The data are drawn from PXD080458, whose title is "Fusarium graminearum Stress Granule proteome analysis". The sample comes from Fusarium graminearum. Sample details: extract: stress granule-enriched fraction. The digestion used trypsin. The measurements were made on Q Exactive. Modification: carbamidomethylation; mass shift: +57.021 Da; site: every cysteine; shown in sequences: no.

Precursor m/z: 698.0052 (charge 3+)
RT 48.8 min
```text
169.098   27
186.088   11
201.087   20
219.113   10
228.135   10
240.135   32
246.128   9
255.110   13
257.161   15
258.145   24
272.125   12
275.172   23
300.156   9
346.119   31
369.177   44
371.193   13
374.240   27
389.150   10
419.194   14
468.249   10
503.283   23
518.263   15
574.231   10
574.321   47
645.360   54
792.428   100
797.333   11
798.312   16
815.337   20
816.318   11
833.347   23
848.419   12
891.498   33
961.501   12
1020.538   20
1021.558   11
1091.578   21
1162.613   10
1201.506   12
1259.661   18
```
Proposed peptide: ANCIDSTAPAAEVFAAEVQK - 99%
Precursor mass error: -0.2 ppm
Bond coverage: 14 of 19
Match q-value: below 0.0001
Source protein: rRNA 2'-O-methyltransferase fibrillarin (FUG_LOCUS512013, A0A2H3HP16)
Organism: Gibberella zeae
Measured neutral mass: 2090.994 Da
Peak assignments:
* 169.098 = int AP
* 186.088 = b2
* 201.087 = int AE
* 219.113 = int FA
* 228.135 = int VQ
* 240.135 = int APA
* 257.161 = y2-18
* 258.145 = y2-17
* 272.125 = int AAE
* 275.172 = y2
* 300.156 = int AEV
* 346.119 = b3
* 369.177 = int PAAE
* 371.193 = int AAEV
* 374.240 = y3
* 389.150 = int CID
* 419.194 = int FAAE
* 468.249 = int PAAEV
* 503.283 = y4
* 574.231 = b5
* 574.321 = y5
* 645.360 = y6
* 792.428 = y7
* 815.337 = b8-18
* 816.318 = b8-17
* 833.347 = b8
* 891.498 = y8
* 1020.538 = y9
* 1091.578 = y10
* 1162.613 = y11
* 1259.661 = y12